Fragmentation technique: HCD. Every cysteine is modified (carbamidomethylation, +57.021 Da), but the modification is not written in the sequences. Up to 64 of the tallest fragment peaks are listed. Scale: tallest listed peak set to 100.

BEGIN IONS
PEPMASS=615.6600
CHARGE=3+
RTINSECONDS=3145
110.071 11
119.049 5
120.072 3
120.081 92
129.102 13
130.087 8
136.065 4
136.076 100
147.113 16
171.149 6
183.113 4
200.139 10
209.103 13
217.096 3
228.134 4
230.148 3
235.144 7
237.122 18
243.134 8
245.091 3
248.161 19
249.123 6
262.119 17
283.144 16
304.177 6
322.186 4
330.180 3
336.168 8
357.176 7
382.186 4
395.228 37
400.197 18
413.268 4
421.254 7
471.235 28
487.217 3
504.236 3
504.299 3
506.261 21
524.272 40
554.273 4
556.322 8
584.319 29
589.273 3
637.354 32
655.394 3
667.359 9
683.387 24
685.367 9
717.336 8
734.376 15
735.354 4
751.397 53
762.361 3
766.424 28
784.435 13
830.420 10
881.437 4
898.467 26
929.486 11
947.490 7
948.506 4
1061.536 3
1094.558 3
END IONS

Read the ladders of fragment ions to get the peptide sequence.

For the precursor at m/z 615.6600 in charge state 3+, the neutral mass is 1843.958 Da.

y fragments, read from the C-terminus, starting with one water and one proton (19.018):
y1 147.113: +128.095 = K
y2 248.161: +101.048 = T
y3 395.228: +147.067 = F
y4 524.272: +129.044 = E
y5 637.354: +113.082 = L/I
y6 751.397: +114.043 = N
y7 898.467: +147.070 = F
y8 1061.536: +163.069 = Y
From the last y ion up to MH+: 783.43 = an unresolved gap

b series | from N-terminus | start H+ (1.007):
b ion 400.197: +399.190 = an unresolved gap
b ion 471.235: +71.038 = A
b ion 584.319: +113.084 = L/I
b ion 683.387: +99.068 = V
b ion 784.435: +101.048 = T
b ion 947.490: +163.055 = Y
b ion 1094.558: +147.068 = F

So far the sequence reads (399.190 Da)ALVTYFNLEFTK, with masses in place of the unread parts. Any L could be I.

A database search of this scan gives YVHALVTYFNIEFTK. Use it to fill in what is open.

399.190 = YVH (calculated 399.191)
Whole peptide: calculated 1843.951 Da, measured 1843.958.

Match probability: 90%
Fragment assignments: 147.113: y1, 248.161: y2, 395.228: y3, 524.272: y4, 637.354: y5, 751.397: y6, 898.467: y7, 1061.536: y8, 400.197: b3, 471.235: b4, 584.319: b5, 683.387: b6, 784.435: b7, 947.490: b8, 1094.558: b9, 129.102: y1-18, 130.087: y1-17, 230.148: y2-18, 506.261: y4-18, 734.376: y6-17, 881.437: y7-17, 382.186: b3-18, 766.424: b7-18, 929.486: b8-18, 235.144: a2, 556.322: a5, 655.394: a6, 200.139: internal NI-28, 209.103: internal HA, 228.134: internal NI, 243.134: internal IE, 249.123: internal FT, 262.119: internal FN, 322.186: internal HAL, 357.176: internal NIE, 421.254: internal VHAL, 110.071: imm(H), 120.081: imm(F), 136.076: imm(Y)